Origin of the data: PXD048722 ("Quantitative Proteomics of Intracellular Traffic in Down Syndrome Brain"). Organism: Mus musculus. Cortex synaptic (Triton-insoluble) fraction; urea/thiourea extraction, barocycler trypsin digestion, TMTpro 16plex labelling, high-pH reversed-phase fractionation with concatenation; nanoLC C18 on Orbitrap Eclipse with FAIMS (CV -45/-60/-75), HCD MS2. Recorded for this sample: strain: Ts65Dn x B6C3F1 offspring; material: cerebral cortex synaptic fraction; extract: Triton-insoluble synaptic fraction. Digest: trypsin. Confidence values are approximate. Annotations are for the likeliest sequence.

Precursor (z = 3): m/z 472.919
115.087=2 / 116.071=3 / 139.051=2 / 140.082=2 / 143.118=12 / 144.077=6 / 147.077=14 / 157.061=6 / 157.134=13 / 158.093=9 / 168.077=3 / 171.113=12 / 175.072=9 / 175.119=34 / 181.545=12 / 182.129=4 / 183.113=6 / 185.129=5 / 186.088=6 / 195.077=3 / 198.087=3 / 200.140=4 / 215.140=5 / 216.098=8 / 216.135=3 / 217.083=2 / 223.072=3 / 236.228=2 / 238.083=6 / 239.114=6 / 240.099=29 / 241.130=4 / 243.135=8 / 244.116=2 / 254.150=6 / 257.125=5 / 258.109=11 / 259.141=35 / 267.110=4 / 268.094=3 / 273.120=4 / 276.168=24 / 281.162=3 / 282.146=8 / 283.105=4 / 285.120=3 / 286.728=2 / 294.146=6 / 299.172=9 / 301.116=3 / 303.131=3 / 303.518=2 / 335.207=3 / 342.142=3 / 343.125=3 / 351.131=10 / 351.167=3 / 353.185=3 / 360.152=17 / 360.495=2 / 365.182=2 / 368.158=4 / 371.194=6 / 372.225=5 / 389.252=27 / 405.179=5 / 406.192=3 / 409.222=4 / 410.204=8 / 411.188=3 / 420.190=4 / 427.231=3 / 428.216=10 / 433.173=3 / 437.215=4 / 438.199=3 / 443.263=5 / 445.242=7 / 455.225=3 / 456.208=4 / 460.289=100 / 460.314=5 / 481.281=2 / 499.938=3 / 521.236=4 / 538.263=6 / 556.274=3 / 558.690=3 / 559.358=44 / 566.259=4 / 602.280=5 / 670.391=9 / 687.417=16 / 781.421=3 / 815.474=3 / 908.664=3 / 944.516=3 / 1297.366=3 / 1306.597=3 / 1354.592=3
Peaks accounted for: 175.119 [y1]; 276.168 [y2]; 389.252 [y3]; 460.289 [y4]; 559.358 [y5]; 687.417 [y6]; 815.474 [y7]; 944.516 [y8]; 175.072 [b2]; 303.131 [b3]; 360.152 [b4]; 602.280 [b6]; 158.093 [y1-NH3]; 259.141 [y2-NH3]; 372.225 [y3-NH3]; 443.263 [y4-NH3]; 670.391 [y6-NH3]; 335.207 [y6-H2O++]; 157.061 [b2-H2O]; 285.120 [b3-H2O]; 342.142 [b4-H2O]; 343.125 [b4-NH3]; 455.225 [b5-H2O]; 456.208 [b5-NH3]; 147.077 [a2]; 143.118 [GL-CO internal]; 157.134 [AI-CO internal]; 171.113 [GL internal]; 185.129 [AI internal]; 186.088 [QG internal]; 198.087 [SQ-H2O internal]; 215.140 [IT internal]; 216.098 [SQ internal]; 240.099 [EQ-H2O internal]; 243.135 [LE internal]; 257.125 [QQ internal]; 258.109 [EQ internal]; 273.120 [SQG internal]; 299.172 [QGL internal]; 353.185 [LEQ-H2O internal]; 371.194 [LEQ internal]; 427.231 [QQVA internal]; 428.216 [QGLE internal]
Proposed sequence: SSQGLEQQVAITR [0.99]
Modified residues: none
Chemical formula: C58H101N19O22
Monoisotopic mass: 1415.7369 Da
Matched intensity: 70%
Backbone bonds with an ion: 11 of 12
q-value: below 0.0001
Organism: Mus musculus
Precursor neutral mass: 1415.735 Da